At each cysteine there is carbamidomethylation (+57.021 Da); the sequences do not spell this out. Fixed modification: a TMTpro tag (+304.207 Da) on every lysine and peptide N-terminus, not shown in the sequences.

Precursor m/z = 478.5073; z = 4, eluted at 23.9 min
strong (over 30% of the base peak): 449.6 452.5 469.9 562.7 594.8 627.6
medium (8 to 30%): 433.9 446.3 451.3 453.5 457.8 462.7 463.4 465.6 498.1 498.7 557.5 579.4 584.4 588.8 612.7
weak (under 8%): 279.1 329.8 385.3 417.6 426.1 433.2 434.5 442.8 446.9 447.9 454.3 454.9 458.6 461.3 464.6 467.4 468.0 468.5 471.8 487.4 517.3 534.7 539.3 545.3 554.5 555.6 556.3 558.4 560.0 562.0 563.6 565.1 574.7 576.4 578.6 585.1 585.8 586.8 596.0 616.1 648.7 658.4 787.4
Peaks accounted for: 469.9 y4; 562.7 b4^2; 449.6 y8-H2O^2; 627.6 b5^2; 498.1 b3^2; 433.9 b1; 579.4 b10^3
Assignment: EKEEETSGHTR (confident, 99%)
Molecular formula: C67[13C]14H133N19[15N]4O29
Calculated mass: 1909.9991 Da
Error: +0.5 ppm
Share of listed intensity explained: 35%
Bonds covered: 6 of 10
Order not fixed by the main ion series: K2-E3, T6-S7, G8-T10

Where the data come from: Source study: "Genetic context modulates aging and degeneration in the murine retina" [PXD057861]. The sample was obtained from Mus musculus. Recorded for this sample: material: retina; mixed conditions: nine mouse strains at 4, 12 and 18 months, both sexes, plus pooled carrier channel. Peptides were generated by digestion with trypsin. These are CID spectra acquired on Orbitrap Eclipse. Low-resolution MS/MS; allow 0.5 m/z on fragment masses.